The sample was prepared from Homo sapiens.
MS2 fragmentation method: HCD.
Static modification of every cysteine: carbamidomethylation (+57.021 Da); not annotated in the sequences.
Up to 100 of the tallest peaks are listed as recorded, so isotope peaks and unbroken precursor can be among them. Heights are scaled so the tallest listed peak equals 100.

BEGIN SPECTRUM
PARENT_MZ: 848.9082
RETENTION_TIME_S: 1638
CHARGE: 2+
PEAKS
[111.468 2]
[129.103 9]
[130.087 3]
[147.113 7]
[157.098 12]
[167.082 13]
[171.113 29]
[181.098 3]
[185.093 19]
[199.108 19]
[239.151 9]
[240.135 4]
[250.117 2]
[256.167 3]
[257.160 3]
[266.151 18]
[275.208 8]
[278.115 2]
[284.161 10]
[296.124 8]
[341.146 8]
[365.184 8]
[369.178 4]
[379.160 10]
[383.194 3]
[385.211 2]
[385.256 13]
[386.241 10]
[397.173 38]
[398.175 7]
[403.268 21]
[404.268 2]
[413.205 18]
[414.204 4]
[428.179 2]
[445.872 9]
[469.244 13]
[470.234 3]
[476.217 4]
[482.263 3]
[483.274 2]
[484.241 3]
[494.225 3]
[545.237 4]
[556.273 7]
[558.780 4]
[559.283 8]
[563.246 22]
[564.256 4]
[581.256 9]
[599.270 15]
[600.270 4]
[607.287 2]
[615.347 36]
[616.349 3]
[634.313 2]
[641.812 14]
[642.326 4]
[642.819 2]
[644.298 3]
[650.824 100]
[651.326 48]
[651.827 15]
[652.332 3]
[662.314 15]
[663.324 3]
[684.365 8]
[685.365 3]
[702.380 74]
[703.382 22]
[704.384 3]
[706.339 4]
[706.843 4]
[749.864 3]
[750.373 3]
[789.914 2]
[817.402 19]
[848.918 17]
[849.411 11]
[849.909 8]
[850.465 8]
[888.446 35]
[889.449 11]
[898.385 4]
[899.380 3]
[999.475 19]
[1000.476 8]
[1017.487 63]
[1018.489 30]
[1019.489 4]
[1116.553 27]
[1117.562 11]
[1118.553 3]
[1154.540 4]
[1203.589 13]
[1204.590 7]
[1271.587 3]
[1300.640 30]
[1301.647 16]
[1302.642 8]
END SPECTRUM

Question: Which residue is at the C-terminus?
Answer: Lysine [K].

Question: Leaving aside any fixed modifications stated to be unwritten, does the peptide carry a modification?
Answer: Yes, this peptide has cyclisation to pyroglutamate on the N-terminus.

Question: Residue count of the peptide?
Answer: The peptide is 16 residues long.

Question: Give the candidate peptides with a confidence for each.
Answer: [Gln->pyro-Glu]-QSPTPSVEADSPDQKK, probability 99%

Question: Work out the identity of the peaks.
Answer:
y1-H2O: 129.10
y1-NH3: 130.09
y1: 147.11
internal SP-CO: 157.10
internal SP-H2O: 167.08
internal PT-CO: 171.11
internal PT-H2O: 181.10
internal SP: 185.09
internal PT: 199.11
internal QK: 257.16
internal PSV-H2O: 266.15
y2: 275.21
b3-H2O: 278.12
internal PSV: 284.16
b3: 296.12
internal PDQ: 341.15
a4: 369.18
b4-H2O: 379.16
internal SPTP: 383.19
internal TPSV: 385.21
y3-H2O: 385.26
y3-NH3: 386.24
b4: 397.17
b4 M+1: 398.18
y3: 403.27
y3 M+1: 404.27
internal PSVE: 413.21
internal PSVE M+1: 414.20
internal SPDQ: 428.18
internal PDQK: 469.24
b5-H2O: 476.22
internal PTPSV: 482.26
internal PSVEA: 484.24
b5: 494.23
y10++: 558.78
b6-H2O: 563.25
b6: 581.26
internal PSVEAD: 599.27
internal PSVEAD M+1: 600.27
y5: 615.35
y5 M+1: 616.35
y12-H2O++: 641.81
y12++: 650.82
y12++ M+1: 651.33
y12++ M+2: 651.83
y12++ M+3: 652.33
b7-H2O: 662.31
y6-H2O: 684.37
y6-H2O M+1: 685.37
y6: 702.38
y6 M+1: 703.38
y6 M+2: 704.38
y7: 817.40
y8: 888.45
y8 M+1: 889.45
y9-H2O: 999.48
y9-H2O M+1: 1000.48
y9: 1017.49
y9 M+1: 1018.49
y9 M+2: 1019.49
y10: 1116.55
y10 M+1: 1117.56
y11: 1203.59
y11 M+1: 1204.59
y12: 1300.64
y12 M+1: 1301.65
y12 M+2: 1302.64

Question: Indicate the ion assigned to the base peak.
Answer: m/z 650.824 = y12++; the last 12 residues (PSVEADSPDQKK), charge 2+.